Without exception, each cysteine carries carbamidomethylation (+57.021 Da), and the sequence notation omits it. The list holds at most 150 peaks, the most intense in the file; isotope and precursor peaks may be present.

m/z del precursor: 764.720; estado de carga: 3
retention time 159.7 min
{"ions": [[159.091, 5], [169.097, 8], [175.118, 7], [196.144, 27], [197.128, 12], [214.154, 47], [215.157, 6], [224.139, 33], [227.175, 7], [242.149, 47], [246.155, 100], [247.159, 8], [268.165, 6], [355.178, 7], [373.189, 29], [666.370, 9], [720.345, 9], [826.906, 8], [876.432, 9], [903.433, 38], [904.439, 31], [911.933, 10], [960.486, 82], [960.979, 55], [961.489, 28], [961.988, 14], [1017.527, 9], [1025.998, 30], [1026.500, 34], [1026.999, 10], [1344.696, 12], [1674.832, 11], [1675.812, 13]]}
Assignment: QLMPAVTIGNTQIPANPYDAR with a sodium ion in place of a proton (+21.982 Da) (unlocalised)
Probability: 0.40
Other candidates: n/a
Peak assignments:
- 169.097: internal PA
- 175.118: y1
- 214.154: a2
- 215.157: a2 isotope
- 224.139: b2-H2O
- 242.149: b2
- 246.155: y2
- 247.159: y2 isotope
- 268.165: internal PAV
- 355.178: b3-H2O
- 373.189: b3
- 826.906: y15++
- 876.432: y16++
- 903.433: y17-NH3++
- 960.486: y18++
- 960.979: y18++ isotope
- 961.489: y18++ 2nd isotope
- 961.988: y18++ 3rd isotope
- 1025.998: y19++
- 1026.500: y19++ isotope
- 1026.999: y19++ 2nd isotope

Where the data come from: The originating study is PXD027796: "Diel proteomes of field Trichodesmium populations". Sample details: organism: Trichodesmium; material: colonies of mixed morphology; setting: open ocean surface, subtropical Atlantic; extract: SDS protein extract, tryptic digest. Proteolysis: trypsin. The experiment used Q Exactive HF as its mass spectrometer.